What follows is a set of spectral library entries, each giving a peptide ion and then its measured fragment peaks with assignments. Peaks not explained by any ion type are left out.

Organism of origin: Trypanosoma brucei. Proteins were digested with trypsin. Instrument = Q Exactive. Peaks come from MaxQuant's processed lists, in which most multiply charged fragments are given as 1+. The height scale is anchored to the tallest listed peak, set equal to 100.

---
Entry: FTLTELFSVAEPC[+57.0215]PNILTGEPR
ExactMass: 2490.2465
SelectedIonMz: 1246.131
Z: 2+
productMz: [120.081,175.120,231.096,249.123,272.172,445.240,457.270,458.236,463.255,491.253,559.280,574.287,592.298,672.369,677.386,687.370,705.383,834.445,921.471,996.544,1253.636,1364.655,1382.681,1453.716,1552.765]
intensity: [5,3,1,2,22,7,1,5,2,5,6,5,5,7,1,11,5,3,2,5,100,2,18,39,7]
annotation: ["imm. F","y1","internal TE","b2","y2","b4-H2O","internal LTEL","y4","b4","internal TELF","y5","b5-H2O","b5","y6","a6","b6-H2O","b6","b7-H2O","b8-H2O","y9","y11","y12-H2O","y12","y13","y14"]
Estimated probability: 99%

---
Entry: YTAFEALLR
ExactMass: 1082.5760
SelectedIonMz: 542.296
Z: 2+
productMz: [102.055,112.088,120.081,136.076,145.097,158.092,173.092,175.120,191.118,219.113,237.124,247.108,265.119,271.177,277.119,288.204,318.145,348.156,401.289,472.325,583.358,601.368,748.434,819.473,902.505,920.519]
intensity: [2,2,32,85,2,3,4,23,7,8,36,26,11,3,2,3,11,3,1,27,6,27,45,100,1,29]
annotation: ["imm. E","imm. R-NH3","imm. F","imm. Y","internal TA-CO","y1-NH3","internal TA","y1","internal AF-CO","internal AF","a2","b2-H2O","b2","y2-NH3","internal FE","y2","b3-H2O","internal AFE","y3","y4","y5-H2O","y5","y6","y7","y8-H2O","y8"]
Estimated probability: 99%

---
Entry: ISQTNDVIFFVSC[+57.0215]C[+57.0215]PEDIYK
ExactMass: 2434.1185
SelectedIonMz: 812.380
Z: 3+
productMz: [101.072,120.081,129.103,130.087,133.043,136.076,147.113,201.123,310.176,342.129,423.262,455.214,502.161,538.288,627.269,659.296,740.359,741.348,758.370,764.384,853.437,854.431,871.452,924.413,1000.506,1018.520,1165.581,1171.476,1270.551]
intensity: [4,100,8,5,8,6,8,3,15,7,4,5,5,5,6,5,7,8,12,38,4,6,12,18,5,12,3,39,6]
annotation: ["imm. Q","imm. F","y1-H2O","y1-NH3","imm. C(cam)","imm. Y","y1","b2","y2","internal PED","y3","internal PEDI","internal C[+57.0215]PED","y4","y10-NH3++","b6","b7-H2O","b7-NH3","b7","y6","b8-H2O","b8-NH3","b8","y7","b9-H2O","b9","b10","y9","y10"]
Estimated probability: 99%

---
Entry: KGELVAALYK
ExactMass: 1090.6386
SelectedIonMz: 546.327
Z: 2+
productMz: [101.108,102.056,129.103,130.087,136.076,147.113,169.097,186.124,298.140,300.155,310.177,315.167,423.261,537.818,565.336,669.398,782.480,963.549,1091.654]
intensity: [6,8,100,21,66,37,6,10,5,13,20,5,5,10,6,9,17,24,76]
annotation: ["a1","imm. E","y1-H2O","y1-NH3","imm. Y","y1","b2-NH3","b2","b3-NH3","internal GEL","y2","b3","y3","parent-NH3++","y5","b7","b8","y9","parent"]
Estimated probability: 99%